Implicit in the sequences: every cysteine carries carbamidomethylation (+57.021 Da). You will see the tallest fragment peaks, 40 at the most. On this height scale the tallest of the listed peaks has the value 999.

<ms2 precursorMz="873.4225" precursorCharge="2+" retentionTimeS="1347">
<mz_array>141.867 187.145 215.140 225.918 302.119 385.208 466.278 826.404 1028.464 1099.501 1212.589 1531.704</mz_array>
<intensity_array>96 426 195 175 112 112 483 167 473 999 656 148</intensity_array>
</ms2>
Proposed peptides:
#1 TLSTMIASDTSGDYRK | 0.90
Modifications: none | Chemical formula: C72H120N20O28S | Mass error: +0.2 ppm | Share of listed intensity explained: 91% | From protein: Annexin A7 (Anxa7, Q07076) | Protein positions: 440-455 | Taxon: Mus musculus | Order not fixed by the main ion series: T1-L2, S3-M5, S8-D9, T10-D13, Y14-K16
Labelled peaks: 187.145 (a2+) | 215.140 (b2+) | 385.208 (b4-H2O+) | 466.278 (y3+) | 826.404 (y7+) | 1028.464 (y9+) | 1099.501 (y10+) | 1212.589 (y11+) | 1531.704 (y14+)

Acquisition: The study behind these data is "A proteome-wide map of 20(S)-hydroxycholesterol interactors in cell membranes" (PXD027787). The sample was obtained from Mus musculus. Protease used: trypsin. Note that fragmentation was by HCD.